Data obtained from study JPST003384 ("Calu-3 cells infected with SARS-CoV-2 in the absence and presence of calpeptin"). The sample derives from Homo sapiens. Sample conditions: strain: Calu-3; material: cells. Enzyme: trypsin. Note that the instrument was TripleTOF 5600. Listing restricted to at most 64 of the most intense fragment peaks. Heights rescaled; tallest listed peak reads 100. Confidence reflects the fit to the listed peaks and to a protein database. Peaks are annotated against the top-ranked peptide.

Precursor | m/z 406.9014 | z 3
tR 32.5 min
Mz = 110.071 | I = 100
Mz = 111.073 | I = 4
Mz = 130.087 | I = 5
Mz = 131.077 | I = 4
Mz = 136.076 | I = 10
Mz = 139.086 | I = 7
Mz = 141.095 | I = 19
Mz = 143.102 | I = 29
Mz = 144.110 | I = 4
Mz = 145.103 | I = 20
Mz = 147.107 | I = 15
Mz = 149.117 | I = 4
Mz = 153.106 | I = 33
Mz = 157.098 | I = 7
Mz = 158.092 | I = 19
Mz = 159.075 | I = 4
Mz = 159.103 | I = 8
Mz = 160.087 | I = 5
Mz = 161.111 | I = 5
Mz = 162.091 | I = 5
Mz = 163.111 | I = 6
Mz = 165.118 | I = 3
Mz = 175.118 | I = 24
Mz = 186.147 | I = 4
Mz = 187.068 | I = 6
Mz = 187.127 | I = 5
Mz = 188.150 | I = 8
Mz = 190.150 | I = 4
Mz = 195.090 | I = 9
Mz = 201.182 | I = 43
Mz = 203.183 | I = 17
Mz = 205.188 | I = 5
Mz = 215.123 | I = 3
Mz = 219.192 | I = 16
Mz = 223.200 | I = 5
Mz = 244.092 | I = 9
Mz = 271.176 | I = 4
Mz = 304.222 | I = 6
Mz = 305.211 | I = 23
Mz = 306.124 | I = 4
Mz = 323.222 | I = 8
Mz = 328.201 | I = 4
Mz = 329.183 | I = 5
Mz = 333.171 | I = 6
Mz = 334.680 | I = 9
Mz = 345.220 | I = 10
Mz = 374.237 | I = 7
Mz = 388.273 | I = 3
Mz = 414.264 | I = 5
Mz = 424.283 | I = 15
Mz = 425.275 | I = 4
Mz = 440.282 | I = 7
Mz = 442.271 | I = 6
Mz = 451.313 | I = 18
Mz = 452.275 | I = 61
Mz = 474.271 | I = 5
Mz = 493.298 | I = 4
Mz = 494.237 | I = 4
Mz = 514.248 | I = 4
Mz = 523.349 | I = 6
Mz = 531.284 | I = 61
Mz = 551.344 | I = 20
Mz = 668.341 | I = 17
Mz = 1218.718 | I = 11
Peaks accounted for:
110.07 → imm H
158.09 → y1-NH3+
159.08 → int GE-CO
175.12 → y1+
187.07 → int GE
244.09 → int GEG
271.18 → y2-NH3+
305.21 → intact tag
328.20 → y3-NH3+
334.68 → y6++
345.22 → y3+
424.28 → a1+
452.28 → b1+
474.27 → y4+
514.25 → y5-NH3+
523.35 → a2+
531.28 → y5+
551.34 → b2+
668.34 → y6+
Leading candidate: [iTRAQ8plex]-FVHGEGLR
P(correct): 99%
Mods: an iTRAQ 8-plex tag on the N-terminus
Chemical formula: C48[13C]7H87N16[15N]O14
Calculated monoisotopic mass: 1217.6824 Da
Error: +0.0 ppm
Matched intensity: 50%
Bond coverage: 6 of 7
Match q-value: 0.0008
Species: Homo sapiens
Residues whose order the peaks leave open: G6-L7